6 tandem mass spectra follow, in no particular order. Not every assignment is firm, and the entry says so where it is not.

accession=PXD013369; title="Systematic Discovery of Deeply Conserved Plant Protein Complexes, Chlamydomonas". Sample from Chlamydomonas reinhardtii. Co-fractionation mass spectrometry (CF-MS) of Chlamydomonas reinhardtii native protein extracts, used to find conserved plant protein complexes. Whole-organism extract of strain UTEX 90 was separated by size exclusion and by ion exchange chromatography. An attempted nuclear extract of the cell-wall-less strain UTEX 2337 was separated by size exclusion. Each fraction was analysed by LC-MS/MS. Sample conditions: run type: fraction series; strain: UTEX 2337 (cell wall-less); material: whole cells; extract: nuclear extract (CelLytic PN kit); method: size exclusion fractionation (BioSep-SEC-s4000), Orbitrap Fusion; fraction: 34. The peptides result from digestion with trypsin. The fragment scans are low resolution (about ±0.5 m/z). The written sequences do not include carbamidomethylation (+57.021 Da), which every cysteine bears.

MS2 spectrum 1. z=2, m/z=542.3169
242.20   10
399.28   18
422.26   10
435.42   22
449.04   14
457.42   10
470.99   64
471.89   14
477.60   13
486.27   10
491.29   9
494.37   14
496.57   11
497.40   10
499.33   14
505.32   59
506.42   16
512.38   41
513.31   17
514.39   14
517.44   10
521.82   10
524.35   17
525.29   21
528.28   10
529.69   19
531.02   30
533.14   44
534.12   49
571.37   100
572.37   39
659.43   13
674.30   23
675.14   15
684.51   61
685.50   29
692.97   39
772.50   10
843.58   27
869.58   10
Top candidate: AAAGKLPLGER via the M+1 peak
Estimated confidence: 0.99
Alternative assignments: n/a
Species: Chlamydomonas reinhardtii
Marked peaks:
242.20   10 = ?
399.28   18 = b5
422.26   10 = ?
435.42   22 = y8²⁺
449.04   14 = ?
457.42   10 = ?
470.99   64 = y9²⁺
471.89   14 = ?
477.60   13 = ?
486.27   10 = ?
491.29   9 = ?
494.37   14 = b6-H2O
496.57   11 = ?
497.40   10 = ?
499.33   14 = ?
505.32   59 = ?
506.42   16 = ?
512.38   41 = b6
513.31   17 = b6 iso1
514.39   14 = ?
517.44   10 = ?
521.82   10 = ?
524.35   17 = ?
525.29   21 = ?
528.28   10 = ?
529.69   19 = ?
531.02   30 = ?
533.14   44 = parent-H2O²⁺
534.12   49 = ?
571.37   100 = y5
572.37   39 = y5 iso1
659.43   13 = ?
674.30   23 = ?
675.14   15 = ?
684.51   61 = y6
685.50   29 = y6 iso1
692.97   39 = ?
772.50   10 = ?
843.58   27 = ?
869.58   10 = y8

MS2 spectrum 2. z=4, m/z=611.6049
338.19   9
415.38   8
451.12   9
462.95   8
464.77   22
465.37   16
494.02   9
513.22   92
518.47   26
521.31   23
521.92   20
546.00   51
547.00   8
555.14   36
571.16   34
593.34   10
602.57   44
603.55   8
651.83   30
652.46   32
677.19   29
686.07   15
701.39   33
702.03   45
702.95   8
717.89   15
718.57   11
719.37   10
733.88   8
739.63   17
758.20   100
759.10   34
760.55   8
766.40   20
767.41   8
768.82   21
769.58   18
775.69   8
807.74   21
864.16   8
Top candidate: YKKPAQLVLVVLPVKPSDEYR via the M+1 peak
Estimated confidence: 0.99
Alternative assignments: n/a
Species: Chlamydomonas reinhardtii
Marked peaks:
338.19   9 = y2
415.38   8 = b7²⁺
451.12   9 = ?
462.95   8 = ?
464.77   22 = b8²⁺
465.37   16 = ?
494.02   9 = ?
513.22   92 = ?
518.47   26 = ?
521.31   23 = b9²⁺
521.92   20 = ?
546.00   51 = y9²⁺
547.00   8 = ?
555.14   36 = ?
571.16   34 = b10²⁺
593.34   10 = ?
602.57   44 = y10²⁺
603.55   8 = ?
651.83   30 = y11²⁺
652.46   32 = ?
677.19   29 = b12²⁺
686.07   15 = ?
701.39   33 = y12²⁺
702.03   45 = ?
702.95   8 = ?
717.89   15 = y19³⁺
718.57   11 = ?
719.37   10 = ?
733.88   8 = ?
739.63   17 = ?
758.20   100 = y13²⁺
759.10   34 = ?
760.55   8 = y20³⁺
766.40   20 = y6
767.41   8 = y6 iso1
768.82   21 = ?
769.58   18 = ?
775.69   8 = ?
807.74   21 = y14²⁺
864.16   8 = y15²⁺

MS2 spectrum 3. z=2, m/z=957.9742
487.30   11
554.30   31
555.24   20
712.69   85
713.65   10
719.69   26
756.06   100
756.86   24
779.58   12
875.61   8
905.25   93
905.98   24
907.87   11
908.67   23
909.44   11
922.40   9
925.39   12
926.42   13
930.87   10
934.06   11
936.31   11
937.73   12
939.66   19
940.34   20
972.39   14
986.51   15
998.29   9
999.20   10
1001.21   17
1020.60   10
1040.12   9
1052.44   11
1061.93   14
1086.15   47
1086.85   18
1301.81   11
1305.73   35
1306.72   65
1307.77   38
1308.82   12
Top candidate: GDTVWRAAGGGGGGGATAVAAR
Estimated confidence: 0.60
Alternative assignments: something else 0.40
Marked peaks:
487.30   11 = y5
554.30   31 = ?
555.24   20 = ?
712.69   85 = ?
713.65   10 = ?
719.69   26 = ?
756.06   100 = ?
756.86   24 = ?
779.58   12 = ?
875.61   8 = ?
905.25   93 = ?
905.98   24 = ?
907.87   11 = ?
908.67   23 = ?
909.44   11 = ?
922.40   9 = ?
925.39   12 = ?
926.42   13 = y12-H2O
930.87   10 = ?
934.06   11 = ?
936.31   11 = ?
937.73   12 = ?
939.66   19 = ?
940.34   20 = ?
972.39   14 = ?
986.51   15 = ?
998.29   9 = ?
999.20   10 = ?
1001.21   17 = ?
1020.60   10 = ?
1040.12   9 = ?
1052.44   11 = ?
1061.93   14 = ?
1086.15   47 = ?
1086.85   18 = ?
1301.81   11 = ?
1305.73   35 = ?
1306.72   65 = ?
1307.77   38 = ?
1308.82   12 = ?

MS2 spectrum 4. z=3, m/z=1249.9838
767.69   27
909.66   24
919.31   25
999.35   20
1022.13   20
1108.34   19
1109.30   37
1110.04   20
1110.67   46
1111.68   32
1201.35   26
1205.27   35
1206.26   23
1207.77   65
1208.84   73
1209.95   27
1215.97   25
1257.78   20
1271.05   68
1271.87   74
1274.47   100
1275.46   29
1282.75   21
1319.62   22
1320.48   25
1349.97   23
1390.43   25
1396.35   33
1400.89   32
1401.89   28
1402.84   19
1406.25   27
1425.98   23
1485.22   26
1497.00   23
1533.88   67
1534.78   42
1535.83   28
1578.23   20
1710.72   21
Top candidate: none found

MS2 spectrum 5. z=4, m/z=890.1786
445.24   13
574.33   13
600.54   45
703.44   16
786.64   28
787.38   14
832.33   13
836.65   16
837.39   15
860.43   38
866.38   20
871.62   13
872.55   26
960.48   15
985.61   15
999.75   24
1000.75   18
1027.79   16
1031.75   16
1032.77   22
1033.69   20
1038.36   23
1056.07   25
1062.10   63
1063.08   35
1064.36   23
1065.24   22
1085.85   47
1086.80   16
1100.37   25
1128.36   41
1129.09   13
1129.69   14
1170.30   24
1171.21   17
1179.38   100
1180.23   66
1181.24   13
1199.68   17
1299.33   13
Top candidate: AVDGLGAGGSKPAAEAPAAHVDGGAAGTPAAAGEEEAAQR via the M+2 peak
Estimated confidence: 0.90
Alternative assignments: n/a
Species: Chlamydomonas reinhardtii
Marked peaks:
445.24   13 = y4
574.33   13 = y5
600.54   45 = y12²⁺
703.44   16 = y6
786.64   28 = b28³⁺
787.38   14 = ?
832.33   13 = y7
836.65   16 = ?
837.39   15 = ?
860.43   38 = ?
866.38   20 = b31³⁺
871.62   13 = ?
872.55   26 = y8-NH3
960.48   15 = y9
985.61   15 = ?
999.75   24 = ?
1000.75   18 = ?
1027.79   16 = ?
1031.75   16 = y10
1032.77   22 = ?
1033.69   20 = ?
1038.36   23 = ?
1056.07   25 = ?
1062.10   63 = ?
1063.08   35 = ?
1064.36   23 = ?
1065.24   22 = ?
1085.85   47 = ?
1086.80   16 = ?
1100.37   25 = b26²⁺
1128.36   41 = b39³⁺ or b27²⁺
1129.09   13 = ?
1129.69   14 = ?
1170.30   24 = b28-H2O²⁺
1171.21   17 = ?
1179.38   100 = b28²⁺
1180.23   66 = ?
1181.24   13 = ?
1199.68   17 = y12
1299.33   13 = ?

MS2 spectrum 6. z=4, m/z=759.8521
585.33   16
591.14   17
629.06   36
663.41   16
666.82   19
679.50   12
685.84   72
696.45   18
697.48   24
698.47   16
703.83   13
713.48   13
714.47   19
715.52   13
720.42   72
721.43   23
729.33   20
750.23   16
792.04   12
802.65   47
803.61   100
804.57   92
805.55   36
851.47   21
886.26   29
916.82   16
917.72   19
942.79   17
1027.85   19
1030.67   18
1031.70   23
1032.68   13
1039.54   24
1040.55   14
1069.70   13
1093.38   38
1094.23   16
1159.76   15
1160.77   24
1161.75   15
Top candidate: ASEDELQKEKECVSHLIGMMGGSCALR via the M+1 peak
Estimated confidence: 0.85
Alternative assignments: something else 0.15
Species: Chlamydomonas reinhardtii
Marked peaks:
585.33   16 = ?
591.14   17 = ?
629.06   36 = b16³⁺
663.41   16 = y6
666.82   19 = ?
679.50   12 = ?
685.84   72 = ?
696.45   18 = ?
697.48   24 = ?
698.47   16 = ?
703.83   13 = ?
713.48   13 = ?
714.47   19 = ?
715.52   13 = ?
720.42   72 = y7
721.43   23 = y7 iso1
729.33   20 = b19³⁺
750.23   16 = ?
792.04   12 = ?
802.65   47 = ?
803.61   100 = ?
804.57   92 = ?
805.55   36 = ?
851.47   21 = y8
886.26   29 = b15²⁺
916.82   16 = ?
917.72   19 = ?
942.79   17 = b16²⁺
1027.85   19 = b18²⁺
1030.67   18 = b9
1031.70   23 = ?
1032.68   13 = ?
1039.54   24 = y10
1040.55   14 = y10 iso1
1069.70   13 = ?
1093.38   38 = b19²⁺
1094.23   16 = ?
1159.76   15 = ?
1160.77   24 = ?
1161.75   15 = ?